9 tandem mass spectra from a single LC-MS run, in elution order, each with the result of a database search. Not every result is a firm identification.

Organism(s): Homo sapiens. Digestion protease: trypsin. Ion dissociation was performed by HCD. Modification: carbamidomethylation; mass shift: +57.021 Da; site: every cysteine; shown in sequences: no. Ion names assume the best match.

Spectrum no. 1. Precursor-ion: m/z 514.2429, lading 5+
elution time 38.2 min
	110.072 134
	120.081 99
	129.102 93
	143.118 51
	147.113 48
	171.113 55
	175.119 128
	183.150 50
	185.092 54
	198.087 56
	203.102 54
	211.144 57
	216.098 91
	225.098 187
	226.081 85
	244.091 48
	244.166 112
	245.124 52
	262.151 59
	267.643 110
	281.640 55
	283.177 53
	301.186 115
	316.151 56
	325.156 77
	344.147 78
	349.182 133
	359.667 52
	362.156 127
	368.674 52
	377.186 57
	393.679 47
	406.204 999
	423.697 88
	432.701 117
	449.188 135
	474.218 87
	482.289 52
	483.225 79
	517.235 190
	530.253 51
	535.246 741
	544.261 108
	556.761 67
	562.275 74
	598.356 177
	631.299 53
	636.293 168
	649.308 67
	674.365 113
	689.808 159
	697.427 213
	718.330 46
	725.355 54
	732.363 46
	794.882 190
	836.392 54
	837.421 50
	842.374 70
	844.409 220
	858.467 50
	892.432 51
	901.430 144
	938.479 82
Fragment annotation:
ion	m/z
y4	406.20
y5	535.25
b15++	844.41
y5-H2O	517.24
b14++	794.88
b2	225.10
y6	636.29
b12++	689.81
b16++	901.43
b4	449.19
imm(H)	110.07
y3	349.18
y1	175.12
b3	362.16
b8++	432.70
b5-H2O	544.26
imm(F)	120.08
internal SQ	216.10
b8-H2O++	423.70
b9-H2O++	474.22
internal NE-H2O	226.08
b9++	483.23
b3-H2O	344.15
b6++	325.16
b5	562.28
b6	649.31
b10++	556.76
y2	262.15
internal PL	211.14
b6-H2O++	316.15
internal SQ-H2O	198.09
b5++	281.64
b6-H2O	631.30
b7++	368.67
y2-NH3	245.12
b7-H2O++	359.67
b14+++	530.25
b16-H2O++	892.43
internal PL-CO	183.15
internal NE	244.09
b7-H2O	718.33
Sequence: SHHSISSQTFEHPLVNETEGSSR via the M+1 peak
P(correct): 0.85
Not ruled out: SHHSISSQTFEHPLVN(+0.98)ETEGSSR (0.05)
A deamidated peptide is hard to tell from a heavier isotope of the unmodified one.
Chemical formula: C107H164N34O40; Cleavages seen: 19 of 22; Source protein: E3 ubiquitin-protein ligase RLIM (RLIM, Q9NVW2); Position in protein: 242-264; Protein's organism: Homo sapiens; Observed mass: 2566.178 Da (M+1 peak); Residues whose order the peaks leave open: S1-H2, E11-H12, P13-L14

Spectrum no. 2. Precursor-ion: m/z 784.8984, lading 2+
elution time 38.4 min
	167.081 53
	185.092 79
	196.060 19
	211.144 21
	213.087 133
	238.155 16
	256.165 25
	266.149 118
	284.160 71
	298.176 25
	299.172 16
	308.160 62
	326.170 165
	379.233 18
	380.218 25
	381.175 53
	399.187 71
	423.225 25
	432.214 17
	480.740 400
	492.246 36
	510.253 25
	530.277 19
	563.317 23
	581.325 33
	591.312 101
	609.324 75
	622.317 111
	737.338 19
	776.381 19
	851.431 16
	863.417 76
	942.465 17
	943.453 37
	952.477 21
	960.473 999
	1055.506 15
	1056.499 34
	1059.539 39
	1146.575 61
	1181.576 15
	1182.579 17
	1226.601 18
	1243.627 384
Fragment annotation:
ion	m/z
y9	960.47
y9++	480.74
y12	1243.63
b3	326.17
b2	213.09
internal PSV-H2O	266.15
y12++	622.32
b6-H2O	591.31
a2	185.09
y8	863.42
b6	609.32
internal PSV	284.16
b3-H2O	308.16
y11	1146.58
y10	1059.54
y9-NH3	943.45
b5-H2O	492.25
a6	581.33
b5	510.25
b4	423.23
a3	298.18
internal PL	211.14
y10++	530.28
precursor-NH3++	776.38
y12-NH3	1226.60
y8++	432.21
y9-H2O	942.47
Sequence: DPLPSVPPTTTNSSR
P(correct): 0.90
Not ruled out: n/a
Chemical formula: C66H109N19O25; Cleavages seen: 6 of 14; Source protein: Mucin-20 (MUC20, Q8N307); Position in protein: 605-619; Protein's organism: Homo sapiens; Observed mass: 1567.782 Da; Residues whose order the peaks leave open: D1-P2, P8-R15

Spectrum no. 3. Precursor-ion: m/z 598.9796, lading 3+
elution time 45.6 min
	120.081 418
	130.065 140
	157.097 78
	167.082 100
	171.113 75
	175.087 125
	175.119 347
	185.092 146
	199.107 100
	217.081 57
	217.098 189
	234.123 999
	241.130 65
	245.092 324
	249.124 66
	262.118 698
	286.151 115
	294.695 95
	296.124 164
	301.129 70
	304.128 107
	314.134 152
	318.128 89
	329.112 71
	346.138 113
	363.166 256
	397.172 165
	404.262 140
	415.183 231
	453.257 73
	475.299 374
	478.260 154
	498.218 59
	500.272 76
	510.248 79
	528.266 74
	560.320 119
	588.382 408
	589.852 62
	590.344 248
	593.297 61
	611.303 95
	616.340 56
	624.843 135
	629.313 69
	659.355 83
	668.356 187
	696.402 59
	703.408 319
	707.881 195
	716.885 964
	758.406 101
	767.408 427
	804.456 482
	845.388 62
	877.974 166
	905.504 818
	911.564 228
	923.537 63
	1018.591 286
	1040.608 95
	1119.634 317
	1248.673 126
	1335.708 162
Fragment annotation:
ion	m/z
y8	905.50
y1	175.12
y10	1119.63
y9	1018.59
y12++	668.36
y12	1335.71
y11++	624.84
y11	1248.67
y10++	560.32
internal SET	318.13
y12-H2O++	659.36
y8++	453.26
precursor-NH3+++	593.30
Sequence: CTVVSETISSKN(+0.98)IISR
P(correct): 0.90
Not ruled out: n/a
Chemical formula: C74H131N21O28S; Cleavages seen: 6 of 15; Source protein: Protein SPT2 homolog (SPTY2D1, Q68D10); Position in protein: 535-550; Protein's organism: Homo sapiens; Observed mass: 1793.917 Da; Residues whose order the peaks leave open: C1-V4, S9-S15

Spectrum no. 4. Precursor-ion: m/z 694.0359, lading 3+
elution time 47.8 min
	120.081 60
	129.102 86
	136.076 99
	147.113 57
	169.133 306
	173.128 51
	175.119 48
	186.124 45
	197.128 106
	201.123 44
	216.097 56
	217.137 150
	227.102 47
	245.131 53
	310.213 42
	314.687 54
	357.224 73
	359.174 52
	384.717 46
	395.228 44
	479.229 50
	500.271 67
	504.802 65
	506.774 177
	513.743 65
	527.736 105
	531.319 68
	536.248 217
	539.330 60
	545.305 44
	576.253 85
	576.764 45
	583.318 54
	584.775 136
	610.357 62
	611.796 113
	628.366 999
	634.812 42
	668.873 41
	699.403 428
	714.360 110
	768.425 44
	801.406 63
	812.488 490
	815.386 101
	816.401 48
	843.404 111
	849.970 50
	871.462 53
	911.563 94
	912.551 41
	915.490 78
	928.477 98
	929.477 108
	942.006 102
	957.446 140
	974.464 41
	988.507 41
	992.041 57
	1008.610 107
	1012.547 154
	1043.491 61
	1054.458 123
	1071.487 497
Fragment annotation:
ion	m/z
y6	628.37
b9	1071.49
y8	812.49
y7	699.40
internal PV-CO	169.13
b9++	536.25
b8	957.45
b10++	584.78
b9-NH3	1054.46
b7	843.40
b6	714.36
y10	1008.61
internal PV	197.13
b9-NH3++	527.74
y9	911.56
y1-H2O	129.10
b3	357.22
y5	531.32
y6-H2O	610.36
a9	1043.49
y1	147.11
y6++	314.69
b5	583.32
a2	173.13
b8++	479.23
internal PE	227.10
b2	201.12
internal PPSL	395.23
internal PVL	310.21
Sequence: SLRPEMENNPVLAPPSLSK via the M+1 peak
P(correct): 0.90
Not ruled out: n/a
Chemical formula: C90H151N25O29S; Cleavages seen: 13 of 18; Source protein: Insulin-like growth factor 1 receptor (IGF1R, P08069); Position in protein: 1093-1111; Protein's organism: Homo sapiens; Observed mass: 2079.086 Da (M+1 peak); Residues whose order the peaks leave open: S1-L2, P4-E5, P15-S18

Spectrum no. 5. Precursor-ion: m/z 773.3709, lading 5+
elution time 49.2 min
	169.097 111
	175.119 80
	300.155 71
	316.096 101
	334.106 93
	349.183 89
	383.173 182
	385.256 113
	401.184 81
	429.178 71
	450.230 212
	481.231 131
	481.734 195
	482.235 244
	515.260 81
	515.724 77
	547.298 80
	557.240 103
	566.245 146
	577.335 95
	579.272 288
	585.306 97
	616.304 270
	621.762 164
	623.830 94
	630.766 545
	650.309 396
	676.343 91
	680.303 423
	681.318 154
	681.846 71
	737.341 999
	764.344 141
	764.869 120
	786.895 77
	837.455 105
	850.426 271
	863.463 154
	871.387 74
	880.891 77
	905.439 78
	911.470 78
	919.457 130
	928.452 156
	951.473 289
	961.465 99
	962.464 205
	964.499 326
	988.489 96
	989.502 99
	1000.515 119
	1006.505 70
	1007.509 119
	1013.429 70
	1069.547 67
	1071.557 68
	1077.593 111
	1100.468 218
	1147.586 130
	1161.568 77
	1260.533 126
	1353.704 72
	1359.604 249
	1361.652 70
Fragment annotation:
ion	m/z
y7	737.34
y6	650.31
y9	951.47
y5	579.27
y8	850.43
b13-CH4SO	1359.60
y4	450.23
y18++	928.45
y18-H2O++	919.46
b12-CH4SO	1260.53
internal PAMTLA	585.31
y3	349.18
internal PAMT	401.18
b5	515.26
internal PGHAAL	547.30
y1	175.12
Sequence: RADTAM(+15.99)TTDDTEVPAMTLAPGHAALETQTLSAETSSR
P(correct): 0.55
Not ruled out: RADTAMTTDDTEVPAM(+15.99)TLAPGHAALETQTLSAETSSR (0.35)
Too few site-determining ions to place the modification firmly.
Source protein: Mucin-20 (MUC20, Q8N307); Position in protein: 31-67; Protein's organism: Homo sapiens; Observed mass: 3861.818 Da

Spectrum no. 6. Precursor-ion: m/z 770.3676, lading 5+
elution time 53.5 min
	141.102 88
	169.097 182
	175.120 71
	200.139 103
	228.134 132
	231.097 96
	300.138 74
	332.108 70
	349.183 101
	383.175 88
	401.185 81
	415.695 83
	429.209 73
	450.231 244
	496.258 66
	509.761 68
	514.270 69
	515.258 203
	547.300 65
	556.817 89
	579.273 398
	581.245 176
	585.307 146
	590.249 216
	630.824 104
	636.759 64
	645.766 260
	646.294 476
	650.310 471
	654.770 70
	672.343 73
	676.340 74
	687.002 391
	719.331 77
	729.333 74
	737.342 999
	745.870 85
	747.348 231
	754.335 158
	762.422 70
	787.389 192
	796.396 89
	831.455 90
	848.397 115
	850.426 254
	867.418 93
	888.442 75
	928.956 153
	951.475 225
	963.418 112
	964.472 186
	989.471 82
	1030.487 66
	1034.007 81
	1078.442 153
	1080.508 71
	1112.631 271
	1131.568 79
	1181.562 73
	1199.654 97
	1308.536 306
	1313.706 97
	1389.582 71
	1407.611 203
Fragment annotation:
ion	m/z
y7	737.34
b6	646.29
y6	650.31
y5	579.27
b12	1308.54
b12-H2O++	645.77
y8	850.43
y4	450.23
b7	747.35
y9	951.48
b11++	590.25
b5	515.26
b13	1407.61
y19++	964.47
internal PA	169.10
b11-H2O++	581.25
y18++	928.96
b10	1078.44
internal PAMTLA	585.31
b8	848.40
b9	963.42
y3	349.18
internal TE	231.10
internal PA-CO	141.10
b8-H2O++	415.70
internal PAMT	401.19
y7-H2O	719.33
internal PAM	300.14
b7-H2O	729.33
y11	1181.56
b13-H2O	1389.58
y1	175.12
y10	1080.51
b12++	654.77
internal TDD	332.11
internal PAMTL	514.27
internal PGHAAL	547.30
Sequence: RADTAMTTDDTEVPAMTLAPGHAALETQ(+0.98)TLSAETSSR
P(correct): 0.99
Not ruled out: n/a
Chemical formula: C157H259N45O63S2; Cleavages seen: 21 of 36; Source protein: Mucin-20 (MUC20, Q8N307); Position in protein: 31-67; Protein's organism: Homo sapiens; Observed mass: 3846.802 Da; Residues whose order the peaks leave open: R1-A5, P14-L18, P20-E26

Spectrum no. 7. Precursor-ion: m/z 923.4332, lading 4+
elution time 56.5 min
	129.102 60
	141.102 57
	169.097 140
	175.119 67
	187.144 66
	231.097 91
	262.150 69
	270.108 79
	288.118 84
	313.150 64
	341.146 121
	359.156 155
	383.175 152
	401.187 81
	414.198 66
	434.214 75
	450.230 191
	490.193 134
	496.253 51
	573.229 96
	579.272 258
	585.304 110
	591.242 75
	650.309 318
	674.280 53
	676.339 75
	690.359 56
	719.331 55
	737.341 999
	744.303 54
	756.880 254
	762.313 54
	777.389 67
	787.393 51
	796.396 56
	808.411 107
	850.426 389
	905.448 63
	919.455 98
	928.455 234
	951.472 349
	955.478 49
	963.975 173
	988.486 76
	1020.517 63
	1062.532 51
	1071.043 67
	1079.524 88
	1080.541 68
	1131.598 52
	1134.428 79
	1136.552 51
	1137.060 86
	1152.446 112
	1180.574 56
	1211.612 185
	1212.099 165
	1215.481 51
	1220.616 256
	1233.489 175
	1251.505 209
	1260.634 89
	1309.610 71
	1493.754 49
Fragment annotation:
ion	m/z
y7	737.34
y8	850.43
y9	951.47
y6	650.31
y5	579.27
y24++	1220.62
y18++	928.46
b12	1251.51
y4	450.23
y24-H2O++	1211.61
b12-H2O	1233.49
y19++	963.98
y24-NH3++	1212.10
b4	359.16
internal PA	169.10
b5	490.19
b4-H2O	341.15
b11	1152.45
internal PAMTLA	585.30
y18-H2O++	919.46
b6-H2O	573.23
internal TE	231.10
y10	1079.52
y22++ isotope	1137.06
b3	288.12
internal PAMT	401.19
b3-H2O	270.11
b11-H2O	1134.43
internal PGHAA	434.21
b6	591.24
y12	1309.61
y2	262.15
y1	175.12
y21++	1071.04
y20++	1020.52
internal PA-CO	141.10
y11	1180.57
y7-H2O	719.33
b7-H2O	674.28
y22++	1136.55
y21-NH3++	1062.53
y14	1493.75
Sequence: ADTAMTTDDTEVPAMTLAPGHAALETQTLSAETSSR
P(correct): 0.99
Not ruled out: n/a
Chemical formula: C151H248N42O61S2; Cleavages seen: 23 of 35; Source protein: Mucin-20 (MUC20, Q8N307); Position in protein: 32-67; Protein's organism: Homo sapiens; Observed mass: 3689.704 Da; Residues whose order the peaks leave open: A1-T3, T7-E11, P13-A14, P19-A22, A23-L24, T33-S34

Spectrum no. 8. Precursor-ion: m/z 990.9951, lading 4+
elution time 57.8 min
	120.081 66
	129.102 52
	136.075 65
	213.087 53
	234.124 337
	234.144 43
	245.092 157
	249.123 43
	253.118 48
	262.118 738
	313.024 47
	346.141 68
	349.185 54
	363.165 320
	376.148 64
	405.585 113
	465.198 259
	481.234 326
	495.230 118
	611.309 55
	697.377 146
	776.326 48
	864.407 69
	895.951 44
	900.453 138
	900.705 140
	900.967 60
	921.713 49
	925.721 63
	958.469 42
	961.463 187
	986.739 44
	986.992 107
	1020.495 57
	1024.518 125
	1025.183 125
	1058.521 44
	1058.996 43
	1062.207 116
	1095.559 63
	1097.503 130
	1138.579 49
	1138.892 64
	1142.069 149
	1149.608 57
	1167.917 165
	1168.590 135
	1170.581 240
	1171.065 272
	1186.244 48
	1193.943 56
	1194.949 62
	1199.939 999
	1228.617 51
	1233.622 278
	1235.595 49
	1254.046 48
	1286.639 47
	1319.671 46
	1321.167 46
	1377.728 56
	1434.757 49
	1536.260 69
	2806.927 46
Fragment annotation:
ion	m/z
b2	262.12
a2	234.12
b3	363.17
y33+++	1167.92
b2-NH3	245.09
y34++++ isotope	900.71
y34++++	900.45
y30+++	1062.21
precursor-NH3++++ isotope	986.99
b3-NH3	346.14
imm(F)	120.08
y32+++	1138.89
y3	349.19
precursor-NH3++++	986.74
Sequence: NFTPSETPTM(+15.99)DIATKGPFPTSRDPLPSVPPTTTNSSR
P(correct): 0.60
Not ruled out: n/a
Observed mass: 3959.951 Da

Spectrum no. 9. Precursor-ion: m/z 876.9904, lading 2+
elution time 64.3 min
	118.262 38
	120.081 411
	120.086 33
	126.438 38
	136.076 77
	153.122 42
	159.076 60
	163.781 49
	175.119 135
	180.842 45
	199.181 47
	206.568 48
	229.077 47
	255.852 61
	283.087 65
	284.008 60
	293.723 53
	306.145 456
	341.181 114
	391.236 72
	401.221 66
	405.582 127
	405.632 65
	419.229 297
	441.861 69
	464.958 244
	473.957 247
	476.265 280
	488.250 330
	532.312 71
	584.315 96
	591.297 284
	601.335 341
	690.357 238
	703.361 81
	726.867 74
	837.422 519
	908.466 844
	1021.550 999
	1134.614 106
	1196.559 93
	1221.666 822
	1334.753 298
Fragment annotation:
ion	m/z
y9	1021.55
y8	908.47
y11	1221.67
y7	837.42
b3	306.15
imm(F)	120.08
b6-H2O	601.34
y12	1334.75
b4	419.23
y5	591.30
y4	476.27
y6	690.36
y1	175.12
a4	391.24
b5	532.31
b4-H2O	401.22
b2	159.08
Sequence: SAFLLSILAFVDMVAR
P(correct): 0.99
Not ruled out: n/a
Chemical formula: C82H133N19O21S; Cleavages seen: 11 of 15; Source protein: Monocarboxylate transporter 1 (SLC16A1, P53985); Position in protein: 298-313; Protein's organism: Homo sapiens; Observed mass: 1751.966 Da; Residues whose order the peaks leave open: S1-A2, S6-I7, M13-A15